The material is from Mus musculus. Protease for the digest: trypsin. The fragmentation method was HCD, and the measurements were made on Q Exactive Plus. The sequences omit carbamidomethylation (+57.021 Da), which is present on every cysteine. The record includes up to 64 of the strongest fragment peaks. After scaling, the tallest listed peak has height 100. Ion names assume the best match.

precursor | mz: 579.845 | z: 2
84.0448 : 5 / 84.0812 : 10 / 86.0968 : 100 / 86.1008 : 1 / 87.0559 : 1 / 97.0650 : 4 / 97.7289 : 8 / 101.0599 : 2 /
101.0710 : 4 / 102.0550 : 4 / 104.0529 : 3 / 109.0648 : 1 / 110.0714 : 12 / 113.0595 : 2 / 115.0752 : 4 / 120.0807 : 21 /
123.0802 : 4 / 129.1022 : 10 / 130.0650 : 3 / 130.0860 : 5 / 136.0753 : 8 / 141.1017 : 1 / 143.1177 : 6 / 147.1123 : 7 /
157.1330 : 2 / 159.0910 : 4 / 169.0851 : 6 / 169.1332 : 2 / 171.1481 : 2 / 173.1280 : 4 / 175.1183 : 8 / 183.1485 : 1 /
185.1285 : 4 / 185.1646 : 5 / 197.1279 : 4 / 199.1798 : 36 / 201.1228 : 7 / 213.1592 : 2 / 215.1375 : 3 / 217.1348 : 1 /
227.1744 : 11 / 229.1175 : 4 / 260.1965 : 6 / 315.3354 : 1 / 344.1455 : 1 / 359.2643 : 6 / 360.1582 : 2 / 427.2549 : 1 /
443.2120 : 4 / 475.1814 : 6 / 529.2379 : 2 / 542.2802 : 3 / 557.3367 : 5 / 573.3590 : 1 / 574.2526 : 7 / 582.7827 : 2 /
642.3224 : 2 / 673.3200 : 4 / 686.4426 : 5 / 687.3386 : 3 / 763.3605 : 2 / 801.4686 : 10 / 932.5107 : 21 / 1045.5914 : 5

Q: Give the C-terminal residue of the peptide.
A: That is lysine (K).

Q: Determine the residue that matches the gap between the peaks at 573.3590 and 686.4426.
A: Between the peaks lies a gap of 113.0836, matching leucine or isoleucine (L/I), for which the residue mass is 113.0841.

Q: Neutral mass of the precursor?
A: The expression (m/z − 1.00728) × 2 evaluates to 1157.675 Da.

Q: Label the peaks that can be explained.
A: 84.0812 = immonium K-NH3, 86.0968 = immonium L/I, 104.0529 = immonium M, 129.1022 = y1-H2O, 130.0860 = y1-NH3, 147.1123 = y1, 185.1646 = internal-VL-CO, 199.1798 = a2, 201.1228 = internal-DL-CO, 213.1592 = internal-VL, 227.1744 = b2, 229.1175 = internal-DL, 260.1965 = y2, 344.1455 = internal-DLD, 359.2643 = y3, 360.1582 = internal-LMD, 427.2549 = internal-LDVV, 443.2120 = internal-DLDV, 475.1814 = internal-MDLD, 573.3590 = y5, 686.4426 = y6, 801.4686 = y7, 932.5107 = y8, 1045.5914 = y9

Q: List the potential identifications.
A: ILMDLDVVLK
Estimated confidence: 0.99
Lower-ranked matches: none

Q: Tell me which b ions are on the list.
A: b2.